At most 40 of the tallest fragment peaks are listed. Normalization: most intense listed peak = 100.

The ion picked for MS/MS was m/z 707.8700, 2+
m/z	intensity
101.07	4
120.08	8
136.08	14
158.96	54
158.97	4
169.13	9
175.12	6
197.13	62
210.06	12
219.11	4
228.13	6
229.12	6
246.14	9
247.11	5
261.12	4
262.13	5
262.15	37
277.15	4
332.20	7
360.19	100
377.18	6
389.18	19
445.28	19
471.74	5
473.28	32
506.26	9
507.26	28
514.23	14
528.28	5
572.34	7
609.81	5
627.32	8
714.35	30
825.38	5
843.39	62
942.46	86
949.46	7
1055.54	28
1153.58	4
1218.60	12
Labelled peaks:
Y immonium	136.08
a2	169.13
y1	175.12
b2	197.13
internal VE	229.12
y2	262.15
internal YI	277.15
a3	332.20
b3	360.19
y3	377.18
a4	445.28
y8 2+	471.74
b4	473.28
y4	514.23
y9 2+	528.28
b5	572.34
y10 2+	609.81
y5	627.32
y6	714.35
y7-H2O	825.38
y7	843.39
y8	942.46
y9	1055.54
b10	1153.58
y10	1218.60
Candidate peptides:
1) [Delta:H(2)C(2)]-LGYIVESIHDSR, good, 85%
2) other, speculative, 15%
PTMs: an acetaldehyde adduct on the N-terminus; Calculated mass: 1413.7252 Da; Intensity explained: 76%; Protein match: Putative Copper resistance D domain protein (NCAV_1576, A0A2K5ASY5); Neutral mass: 1413.725 Da; Stretches of unproven order: L1-G2

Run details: Source organism: Candidatus Nitrosocaldus cavascurensis. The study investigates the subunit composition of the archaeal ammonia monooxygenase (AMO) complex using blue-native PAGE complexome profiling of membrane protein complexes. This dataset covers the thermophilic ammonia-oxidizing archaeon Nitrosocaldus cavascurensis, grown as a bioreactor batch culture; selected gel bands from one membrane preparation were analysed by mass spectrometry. Recorded for this sample: material: cell membrane fraction; medium: freshwater medium with 1 mM ammonium chloride and 1 mM pyruvate; setting: bioreactor batch culture at 68 °C, pH 7.0; extract: n-dodecyl-beta-D-maltoside solubilized membrane proteins, blue-native PAGE gel bands. The peptides result from digestion with trypsin. Data were collected on Q Exactive HF. Where isotope peaks gave a fragment's charge, it was converted to its singly charged m/z.